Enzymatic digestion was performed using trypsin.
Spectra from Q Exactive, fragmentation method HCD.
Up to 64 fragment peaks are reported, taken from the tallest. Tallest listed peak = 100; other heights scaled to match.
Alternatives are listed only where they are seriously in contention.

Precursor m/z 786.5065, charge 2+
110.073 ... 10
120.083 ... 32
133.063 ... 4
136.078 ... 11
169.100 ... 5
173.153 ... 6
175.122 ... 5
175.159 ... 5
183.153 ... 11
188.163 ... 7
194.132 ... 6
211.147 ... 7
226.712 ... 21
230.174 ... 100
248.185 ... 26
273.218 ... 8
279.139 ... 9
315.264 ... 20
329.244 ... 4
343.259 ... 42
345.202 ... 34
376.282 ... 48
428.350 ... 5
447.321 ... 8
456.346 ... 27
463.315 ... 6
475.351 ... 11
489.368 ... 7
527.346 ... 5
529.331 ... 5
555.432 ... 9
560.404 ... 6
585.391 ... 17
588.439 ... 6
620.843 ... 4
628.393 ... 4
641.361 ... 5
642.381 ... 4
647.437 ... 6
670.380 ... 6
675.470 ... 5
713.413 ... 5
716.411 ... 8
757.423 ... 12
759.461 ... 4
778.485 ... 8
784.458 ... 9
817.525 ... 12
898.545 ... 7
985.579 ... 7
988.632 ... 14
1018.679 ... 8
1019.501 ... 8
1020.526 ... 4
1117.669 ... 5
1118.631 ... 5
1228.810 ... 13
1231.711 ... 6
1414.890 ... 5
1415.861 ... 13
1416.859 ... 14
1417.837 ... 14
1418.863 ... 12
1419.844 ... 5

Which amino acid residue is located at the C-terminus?
K (lysine).

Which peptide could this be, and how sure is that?
(tmt)-DPISAALSIVK(tmt)
Estimated probability: 99%

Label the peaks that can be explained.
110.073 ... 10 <none>
120.083 ... 32 <none>
133.063 ... 4 <none>
136.078 ... 11 <none>
169.100 ... 5 <none>
173.153 ... 6 <none>
175.122 ... 5 <none>
175.159 ... 5 <none>
183.153 ... 11 <none>
188.163 ... 7 <none>
194.132 ... 6 <none>
211.147 ... 7 <none>
226.712 ... 21 <none>
230.174 ... 100 <cleaved tag>
248.185 ... 26 <none>
273.218 ... 8 <none>
279.139 ... 9 <none>
315.264 ... 20 <none>
329.244 ... 4 <none>
343.259 ... 42 <none>
345.202 ... 34 <b1+>
376.282 ... 48 <y1+>
428.350 ... 5 <none>
447.321 ... 8 <none>
456.346 ... 27 <none>
463.315 ... 6 <none>
475.351 ... 11 <y2+>
489.368 ... 7 <none>
527.346 ... 5 <a3+>
529.331 ... 5 <none>
555.432 ... 9 <none>
560.404 ... 6 <none>
585.391 ... 17 <none>
588.439 ... 6 <y3+>
620.843 ... 4 <none>
628.393 ... 4 <none>
641.361 ... 5 <none>
642.381 ... 4 <b4+>
647.437 ... 6 <none>
670.380 ... 6 <none>
675.470 ... 5 <y4+>
713.413 ... 5 <b5+>
716.411 ... 8 <none>
757.423 ... 12 <none>
759.461 ... 4 <none>
778.485 ... 8 <none>
784.458 ... 9 <b6+>
817.525 ... 12 <none>
898.545 ... 7 <none>
985.579 ... 7 <none>
988.632 ... 14 <none>
1018.679 ... 8 <none>
1019.501 ... 8 <none>
1020.526 ... 4 <none>
1117.669 ... 5 <none>
1118.631 ... 5 <none>
1228.810 ... 13 <none>
1231.711 ... 6 <none>
1414.890 ... 5 <none>
1415.861 ... 13 <none>
1416.859 ... 14 <none>
1417.837 ... 14 <none>
1418.863 ... 12 <none>
1419.844 ... 5 <none>

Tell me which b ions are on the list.
b1, b4, b5 and b6.

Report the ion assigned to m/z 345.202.
That peak, m/z 345.202, is b1+: the first residue (D), charge 1+.

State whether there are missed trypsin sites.
No, none.